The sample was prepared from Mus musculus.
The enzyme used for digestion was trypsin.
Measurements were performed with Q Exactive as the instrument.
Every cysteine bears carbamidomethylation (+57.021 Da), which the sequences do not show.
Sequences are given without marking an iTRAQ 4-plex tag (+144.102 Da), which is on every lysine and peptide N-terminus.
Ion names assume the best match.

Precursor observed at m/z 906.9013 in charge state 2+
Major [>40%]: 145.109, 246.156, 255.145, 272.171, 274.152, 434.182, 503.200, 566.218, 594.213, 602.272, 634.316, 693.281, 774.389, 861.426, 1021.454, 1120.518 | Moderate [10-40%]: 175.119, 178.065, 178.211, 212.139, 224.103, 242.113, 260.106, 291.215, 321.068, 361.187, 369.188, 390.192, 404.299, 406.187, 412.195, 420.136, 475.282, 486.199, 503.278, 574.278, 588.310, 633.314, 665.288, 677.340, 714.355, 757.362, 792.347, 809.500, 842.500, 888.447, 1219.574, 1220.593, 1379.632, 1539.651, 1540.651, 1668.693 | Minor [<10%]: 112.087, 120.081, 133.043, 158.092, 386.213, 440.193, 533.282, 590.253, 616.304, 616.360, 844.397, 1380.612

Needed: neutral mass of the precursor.
It comes to 1811.788 Da, via (m/z − 1.00728) × 2.

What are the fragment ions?
112.09  R-NH3 immonium
120.08  F immonium
133.04  C(cam) immonium
145.11  tag ion
158.09  y1-NH3
175.12  y1
224.10  internal-SPG-H2O
242.11  internal-SPG
246.16  a1
255.15  y2-NH3
260.11  internal-CV
272.17  y2
274.15  b1
321.07  internal-CC
369.19  y3-NH3
386.21  y3
406.19  a2
420.14  internal-CCV
434.18  b2
533.28  y4
566.22  a3
594.21  b3
665.29  a4
677.34  y6
693.28  b4
757.36  y7-NH3
774.39  y7
792.35  b5
844.40  y8-NH3
861.43  y8
1021.45  y9
1120.52  y10
1219.57  y11
1379.63  y12
1539.65  y13
1540.65  y13 isotope

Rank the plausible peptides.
{"ECCVVCSPGSFNPR": "confident"}

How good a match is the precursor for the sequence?
The error is +0.3 ppm, given a calculated m/z of 906.9010.

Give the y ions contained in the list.
y1, y2, y3, y4, y6, y7, y8, y9, y10, y11, y12 and y13.

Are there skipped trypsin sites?
Count: 0.

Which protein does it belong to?
Zona pellucida-binding protein 1 (Zpbp, Q62522), residues 317 to 330.